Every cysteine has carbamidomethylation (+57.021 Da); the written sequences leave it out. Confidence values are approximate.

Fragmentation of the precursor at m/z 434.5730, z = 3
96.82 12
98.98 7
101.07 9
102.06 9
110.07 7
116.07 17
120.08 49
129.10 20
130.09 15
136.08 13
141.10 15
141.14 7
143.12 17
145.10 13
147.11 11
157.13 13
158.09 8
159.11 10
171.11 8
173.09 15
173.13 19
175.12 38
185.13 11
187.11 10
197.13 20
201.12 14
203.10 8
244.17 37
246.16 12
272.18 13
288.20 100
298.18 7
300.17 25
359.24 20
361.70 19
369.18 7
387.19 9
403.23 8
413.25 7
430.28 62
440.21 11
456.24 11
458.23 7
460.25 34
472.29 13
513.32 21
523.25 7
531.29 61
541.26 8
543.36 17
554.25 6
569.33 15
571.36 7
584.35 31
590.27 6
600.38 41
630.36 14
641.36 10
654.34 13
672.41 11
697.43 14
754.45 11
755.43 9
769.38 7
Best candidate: ISVEAATVAGDIR
Match probability: 99%
Modified residues: none
Theoretical neutral mass: 1300.6987 Da
Precursor mass error: -1.2 ppm
Share of listed intensity explained: 30%
Observed mass: 1300.697 Da
Order not fixed by the main ion series: I1-S2, V3-T7
Assigned peaks: 288.20 -> y2, 531.29 -> y5, 175.12 -> y1, 460.25 -> y4, 173.13 -> a2, 201.12 -> b2, 630.36 -> y6, 654.34 -> b7-18, 387.19 -> int(SVEA), 102.06 -> immonium E, 403.23 -> y3, 158.09 -> y1-17
Likely also present: TTTTANLGIALAR, charge 3, m/z 434.92; its peaks: 203.10 -> b2, 246.16 -> y2, 359.24 -> y3, 430.28 -> y4, 543.36 -> y5, 600.38 -> y6

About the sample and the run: Conditions of this sample: organism: Synechococcus; treatment: cyanophage infection. The protease used was trypsin. Acquisition: HCD on Q Exactive.